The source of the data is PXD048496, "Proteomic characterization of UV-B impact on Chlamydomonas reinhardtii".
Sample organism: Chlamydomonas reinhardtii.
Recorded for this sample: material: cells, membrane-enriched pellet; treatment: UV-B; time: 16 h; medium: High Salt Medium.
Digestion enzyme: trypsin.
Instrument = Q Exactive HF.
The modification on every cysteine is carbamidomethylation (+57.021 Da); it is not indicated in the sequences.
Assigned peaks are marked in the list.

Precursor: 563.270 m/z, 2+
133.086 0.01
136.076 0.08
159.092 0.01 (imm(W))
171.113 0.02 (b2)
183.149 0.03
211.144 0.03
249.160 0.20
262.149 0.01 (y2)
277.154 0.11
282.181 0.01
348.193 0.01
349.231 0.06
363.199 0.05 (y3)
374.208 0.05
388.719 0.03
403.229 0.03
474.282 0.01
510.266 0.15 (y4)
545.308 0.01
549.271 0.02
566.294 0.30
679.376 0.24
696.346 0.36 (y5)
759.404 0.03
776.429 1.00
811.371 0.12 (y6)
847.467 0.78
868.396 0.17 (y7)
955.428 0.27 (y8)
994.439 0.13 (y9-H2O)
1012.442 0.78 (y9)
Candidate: LGSGDWFTSR
Est. probability: 99%
Mods: none
Share of listed intensity explained: 40%
Protein match: Phosphatase PP2A regulatory subunit A/Splicing factor 3B subunit 1-like HEAT repeat domain-containing protein (CHLRE_11g477300v5, A0A2K3D8G0)
Measured neutral mass: 1124.525 Da
Residues the ladder does not order: S9-R10
Another precursor seems to contribute: LYAPLYVER (2+), giving 277.154: b2, 348.193: b3, 403.229: y3, 566.294: y4, 679.376: y5, 776.429: y6, 847.467: y7